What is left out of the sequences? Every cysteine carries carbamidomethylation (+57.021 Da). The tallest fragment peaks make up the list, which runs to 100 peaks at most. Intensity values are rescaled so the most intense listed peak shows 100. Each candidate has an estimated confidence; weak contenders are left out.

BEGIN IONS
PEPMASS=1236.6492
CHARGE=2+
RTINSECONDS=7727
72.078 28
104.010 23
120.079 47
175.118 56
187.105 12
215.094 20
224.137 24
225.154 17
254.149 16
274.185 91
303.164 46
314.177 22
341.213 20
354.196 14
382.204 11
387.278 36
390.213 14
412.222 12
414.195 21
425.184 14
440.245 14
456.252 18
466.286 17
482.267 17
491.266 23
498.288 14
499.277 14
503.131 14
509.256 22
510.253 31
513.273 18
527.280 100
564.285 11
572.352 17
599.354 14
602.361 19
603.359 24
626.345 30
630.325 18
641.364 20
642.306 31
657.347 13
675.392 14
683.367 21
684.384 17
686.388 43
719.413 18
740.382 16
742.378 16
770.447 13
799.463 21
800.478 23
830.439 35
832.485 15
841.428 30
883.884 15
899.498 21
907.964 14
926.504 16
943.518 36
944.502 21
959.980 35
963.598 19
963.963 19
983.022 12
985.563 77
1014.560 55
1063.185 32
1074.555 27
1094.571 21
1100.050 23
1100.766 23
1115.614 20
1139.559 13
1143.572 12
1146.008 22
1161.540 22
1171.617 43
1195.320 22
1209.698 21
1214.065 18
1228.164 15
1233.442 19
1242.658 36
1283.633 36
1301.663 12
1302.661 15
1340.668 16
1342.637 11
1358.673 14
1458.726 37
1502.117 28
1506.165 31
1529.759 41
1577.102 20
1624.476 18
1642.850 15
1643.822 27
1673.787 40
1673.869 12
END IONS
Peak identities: 72.078 (immonium V), 120.079 (immonium F), 175.118 (y1), 187.105 (a2), 274.185 (y2), 414.195 (b4), 510.253 (b5-NH3), 527.280 (b5), 572.352 (y5), 626.345 (b6), 683.367 (b7), 686.388 (y6), 799.463 (y7), 830.439 (b8), 926.504 (b9-NH3), 943.518 (b9), 985.563 (y8), 1014.560 (b10), 1115.614 (b11), 1171.617 (y10), 1242.658 (y11), 1283.633 (b13-H2O), 1301.663 (b13), 1302.661 (b13 M+1), 1340.668 (b14-H2O), 1358.673 (b14), 1458.726 (y13), 1529.759 (y14), 1642.850 (y15), 1673.787 (b16)
Rank 1: DVAQLVGFLATDAGEWINGQIVR 0.99
Modified residues: none
Molecular formula: C111H174N30O34
Monoisotopic mass: 2471.2809 Da
Precursor error: +1.2 ppm
Intensity explained: 44%
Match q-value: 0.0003
Protein match: fructose-bisphosphate aldolase (L484_022958, W9RFS1)
Location: 224-246

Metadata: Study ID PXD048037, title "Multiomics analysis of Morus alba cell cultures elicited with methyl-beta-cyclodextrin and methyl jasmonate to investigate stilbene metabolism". Sampled organism(s): Morus alba. Peptides were produced with trypsin as the protease. Instrument: 6550 iFunnel Q-TOF LC/MS; fragmentation: CID.